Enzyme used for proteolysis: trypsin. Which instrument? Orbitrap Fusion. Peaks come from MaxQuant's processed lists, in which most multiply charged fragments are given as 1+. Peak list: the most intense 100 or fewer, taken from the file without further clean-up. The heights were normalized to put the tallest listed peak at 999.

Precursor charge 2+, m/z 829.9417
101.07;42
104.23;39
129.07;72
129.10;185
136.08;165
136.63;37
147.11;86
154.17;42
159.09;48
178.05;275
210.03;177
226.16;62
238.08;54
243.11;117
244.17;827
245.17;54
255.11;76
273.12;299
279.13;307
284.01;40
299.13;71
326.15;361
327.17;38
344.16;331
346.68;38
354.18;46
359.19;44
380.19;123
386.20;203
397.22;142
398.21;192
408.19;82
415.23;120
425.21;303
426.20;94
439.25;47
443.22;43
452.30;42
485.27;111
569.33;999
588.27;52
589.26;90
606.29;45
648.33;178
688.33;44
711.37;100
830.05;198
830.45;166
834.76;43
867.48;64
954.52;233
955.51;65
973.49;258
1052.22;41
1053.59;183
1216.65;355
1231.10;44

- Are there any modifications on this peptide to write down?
  No, nothing to report.

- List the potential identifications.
  AGNTVYVSGQIPLDPK [confident]

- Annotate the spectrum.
  y1 at 147.11; y2 at 244.17; y3 at 359.19; y5 at 569.33; y8 at 867.48; y9 at 954.52; y10 at 1053.59; y11 at 1216.65; b2 at 129.07; b3 at 243.11; b4 at 344.16; b5 at 443.22; b6 at 606.29; y1-H2O at 129.10; y2-H2O at 226.16; b4-H2O at 326.15; b5-H2O at 425.21; b5-NH3 at 426.20; b6-H2O at 588.27; b6-NH3 at 589.26; b7-NH3 at 688.33; a2 at 101.07; a5 at 415.23; GNT-H2O internal at 255.11; GNT internal at 273.12; SGQI internal at 386.20; IPLD internal at 439.25; immonium Y at 136.08; y2 isotope at 245.17

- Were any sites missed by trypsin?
  No missed sites.